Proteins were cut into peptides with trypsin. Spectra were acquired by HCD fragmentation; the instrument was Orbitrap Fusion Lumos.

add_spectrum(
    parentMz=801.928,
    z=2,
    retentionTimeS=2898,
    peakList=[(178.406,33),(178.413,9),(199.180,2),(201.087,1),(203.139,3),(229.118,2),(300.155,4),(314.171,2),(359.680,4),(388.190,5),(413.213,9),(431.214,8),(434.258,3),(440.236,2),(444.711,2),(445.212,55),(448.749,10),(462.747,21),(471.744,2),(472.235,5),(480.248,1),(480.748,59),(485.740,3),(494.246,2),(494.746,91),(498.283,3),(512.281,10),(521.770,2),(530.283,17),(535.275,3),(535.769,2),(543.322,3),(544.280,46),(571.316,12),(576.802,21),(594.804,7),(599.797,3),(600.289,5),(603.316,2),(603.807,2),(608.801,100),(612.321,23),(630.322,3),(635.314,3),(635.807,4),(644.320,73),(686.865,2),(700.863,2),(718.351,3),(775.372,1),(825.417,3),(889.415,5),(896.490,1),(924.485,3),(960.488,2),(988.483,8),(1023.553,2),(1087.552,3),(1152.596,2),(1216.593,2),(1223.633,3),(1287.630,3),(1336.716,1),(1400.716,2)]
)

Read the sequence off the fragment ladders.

From precursor m/z 801.928 and charge 2+, the neutral mass comes to 1601.841 Da.

Series: b; read from: N-terminus; start: a proton (1.007):
b1 434.258: +433.251 = E with the terminal +304.21
b2 571.316: +137.058 = H
b3 718.351: +147.035 = M(+15.99)
b4 775.372: +57.021 = G
b5 889.415: +114.043 = N
b6 988.483: +99.068 = V
b7 1087.552: +99.069 = V
b8 1216.593: +129.041 = E
b9 1287.630: +71.037 = A
b10 1400.716: +113.086 = L/I
From the last b ion up to MH+ less water: 184.12 = perhaps A + L/I (order unknown)

That gives [TMTpro]-EHM[Oxidation]GNVVEAL[184.12]; these steps do not settle the rest. Leu and Ile weigh the same, so both are written L.

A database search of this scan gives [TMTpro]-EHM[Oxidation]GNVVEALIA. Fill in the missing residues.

Gap 184.12 -> IA (184.121)
Total: 1601.841 Da calculated, 1601.841 Da from the precursor.

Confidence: near certain, 99%
Marked peaks:
203.139 → y2
434.258 → b1
571.316 → b2
718.351 → b3
775.372 → b4
889.415 → b5
988.483 → b6
494.746 → b6^2+
1087.552 → b7
544.280 → b7^2+
1216.593 → b8
608.801 → b8^2+
1287.630 → b9
644.320 → b9^2+
1400.716 → b10
700.863 → b10^2+
825.417 → b5-64
924.485 → b6-64
485.740 → b6-18^2+
1023.553 → b7-64
535.275 → b7-18^2+
535.769 → b7-17^2+
1152.596 → b8-64
599.797 → b8-18^2+
600.289 → b8-17^2+
1223.633 → b9-64
635.314 → b9-18^2+
635.807 → b9-17^2+
1336.716 → b10-64
543.322 → a2
960.488 → a6
201.087 → int(EA)
229.118 → int(VE)
300.155 → int(VEA)
314.171 → int(EAL)